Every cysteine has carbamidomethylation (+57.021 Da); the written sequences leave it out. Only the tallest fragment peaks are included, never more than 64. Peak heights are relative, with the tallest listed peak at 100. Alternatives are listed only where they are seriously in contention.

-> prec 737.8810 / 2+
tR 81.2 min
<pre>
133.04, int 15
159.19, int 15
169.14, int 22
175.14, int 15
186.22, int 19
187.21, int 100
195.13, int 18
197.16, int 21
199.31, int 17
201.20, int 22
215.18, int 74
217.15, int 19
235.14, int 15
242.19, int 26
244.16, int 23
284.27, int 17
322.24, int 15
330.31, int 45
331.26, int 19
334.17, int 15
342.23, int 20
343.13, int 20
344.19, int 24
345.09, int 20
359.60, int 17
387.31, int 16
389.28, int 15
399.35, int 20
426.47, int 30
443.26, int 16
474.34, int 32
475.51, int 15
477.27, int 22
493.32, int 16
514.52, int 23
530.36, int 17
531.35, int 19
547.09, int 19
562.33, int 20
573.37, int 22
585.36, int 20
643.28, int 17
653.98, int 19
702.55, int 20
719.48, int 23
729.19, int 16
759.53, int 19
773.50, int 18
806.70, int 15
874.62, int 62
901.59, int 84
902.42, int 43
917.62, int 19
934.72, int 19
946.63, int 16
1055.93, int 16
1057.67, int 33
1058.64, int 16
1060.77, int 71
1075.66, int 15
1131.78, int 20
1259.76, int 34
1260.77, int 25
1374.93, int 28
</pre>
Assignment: TLEAWN(deam)GDTVLVR (prob. 0.99)
Elemental formula: C65H103N17O22
Precursor error: +0.7 ppm
Intensity explained: 32%
Bond coverage: 7 of 12
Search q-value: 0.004
Source protein: Ribonuclease R (rnr, Q9RXG0)
Organism: Deinococcus radiodurans
Neutral mass: 1473.747 Da
Stretches of unproven order: T1-L2, D8-V12
Matched peaks:
159.19 → immonium W
175.14 → y1
187.21 → a2
197.16 → b2-H2O
215.18 → b2
344.19 → b3
387.31 → y3 or a4
573.37 → a5
702.55 → y6
729.19 → p-H2O(2+)
759.53 → y7
773.50 → b7
874.62 → y8
1060.77 → y9
1131.78 → y10

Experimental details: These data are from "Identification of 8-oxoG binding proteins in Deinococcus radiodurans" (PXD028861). The sample was taken from Deinococcus radiodurans R1 = ATCC 13939 = DSM 20539. Sample details: strain: R1 (ATCC 13939); material: whole-cell lysate; genotype: wild type; treatment: 8-oxoG-modified RNA bait; medium: TGY; time: harvested at OD600 0.8; extract: RNA affinity pull-down eluate. Digestion was done with trypsin. Fragmentation: HCD. Fragments were measured at unit resolution, so match them within 0.5 m/z.